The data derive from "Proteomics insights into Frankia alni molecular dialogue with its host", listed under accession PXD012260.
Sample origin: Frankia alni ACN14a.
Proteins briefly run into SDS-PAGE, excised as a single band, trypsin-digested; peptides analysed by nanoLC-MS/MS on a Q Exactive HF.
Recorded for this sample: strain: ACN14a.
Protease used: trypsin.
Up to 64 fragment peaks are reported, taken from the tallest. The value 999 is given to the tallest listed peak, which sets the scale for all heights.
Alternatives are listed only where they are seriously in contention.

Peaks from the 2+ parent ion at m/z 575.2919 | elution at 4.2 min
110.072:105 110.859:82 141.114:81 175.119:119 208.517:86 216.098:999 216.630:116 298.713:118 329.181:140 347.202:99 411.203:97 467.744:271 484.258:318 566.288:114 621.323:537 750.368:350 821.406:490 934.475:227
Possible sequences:
1. TNLAEHHTAR (high)
Modifications: none
Elemental formula: C47H76N18O16
Theoretical neutral mass: 1148.5687 Da
Error: +0.5 ppm
Cleavages seen: 7 of 9
Taxon: Frankia alni
Stretches of unproven order: T1-N2, T8-A9
Peak identities:
110.072 105 imm(H)
110.859 82 none
141.114 81 none
175.119 119 y1
208.517 86 none
216.098 999 b2
216.630 116 none
298.713 118 none
329.181 140 b3
347.202 99 y3
411.203 97 y7^2+
467.744 271 y8^2+
484.258 318 y4
566.288 114 p-H2O^2+
621.323 537 y5
750.368 350 y6
821.406 490 y7
934.475 227 y8